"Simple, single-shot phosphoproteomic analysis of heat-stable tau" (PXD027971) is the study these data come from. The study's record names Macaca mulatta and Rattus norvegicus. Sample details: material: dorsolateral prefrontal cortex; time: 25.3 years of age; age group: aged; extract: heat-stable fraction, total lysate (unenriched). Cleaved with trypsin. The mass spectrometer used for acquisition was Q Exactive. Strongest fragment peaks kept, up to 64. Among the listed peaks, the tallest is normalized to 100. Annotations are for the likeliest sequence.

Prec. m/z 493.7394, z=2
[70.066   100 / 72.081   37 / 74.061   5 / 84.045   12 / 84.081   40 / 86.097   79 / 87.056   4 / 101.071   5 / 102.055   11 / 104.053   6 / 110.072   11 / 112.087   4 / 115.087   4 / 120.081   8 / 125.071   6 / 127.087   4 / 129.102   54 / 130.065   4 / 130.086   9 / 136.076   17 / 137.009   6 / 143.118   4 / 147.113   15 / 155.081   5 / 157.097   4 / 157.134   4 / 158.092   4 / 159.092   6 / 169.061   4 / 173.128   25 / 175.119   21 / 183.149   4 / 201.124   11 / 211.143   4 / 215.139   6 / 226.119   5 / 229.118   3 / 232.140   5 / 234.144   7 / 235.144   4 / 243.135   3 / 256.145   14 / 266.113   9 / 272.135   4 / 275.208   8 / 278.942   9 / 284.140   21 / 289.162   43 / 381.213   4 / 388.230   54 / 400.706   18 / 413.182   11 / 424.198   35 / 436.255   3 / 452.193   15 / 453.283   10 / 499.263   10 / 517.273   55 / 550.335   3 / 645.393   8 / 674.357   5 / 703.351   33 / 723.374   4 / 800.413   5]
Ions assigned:
m/z 175.12: y(1) +R
m/z 232.14: y(2) +G
m/z 289.16: y(3) +G
m/z 388.23: y(4) +V
m/z 517.27: y(5) +E
m/z 703.35: y(6) +W
m/z 400.71: y(7)^2+ +P
m/z 158.09: y(1)-NH3
m/z 272.14: y(3)-NH3
m/z 499.26: y(5)-H2O
m/z 169.06: b(2)-H2O
m/z 266.11: b(3)-H2O
m/z 452.19: b(4)-H2O
m/z 102.06: a(1)
m/z 127.09: internal GP-CO
m/z 129.10: internal VG-CO
m/z 155.08: internal GP
m/z 157.10: internal VG
m/z 201.12: internal EV-CO
m/z 229.12: internal EV
m/z 256.15: internal PW-CO
m/z 284.14: internal PW
m/z 413.18: internal PWE
m/z 70.07: Imm-P
m/z 72.08: Imm-V
m/z 84.05: Imm-E-H2O
m/z 112.09: Imm-R-NH3
m/z 159.09: Imm-W
Possible identities: {"EGPWEVGGR": "very strong"}
Chemical formula: C43H63N13O14
Calculated mass: 985.4617 Da
Explained intensity: 60%
Cleavages seen: 7 of 8
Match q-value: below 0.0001
Precursor neutral mass: 985.464 Da
Order not fixed by the main ion series: E1-G2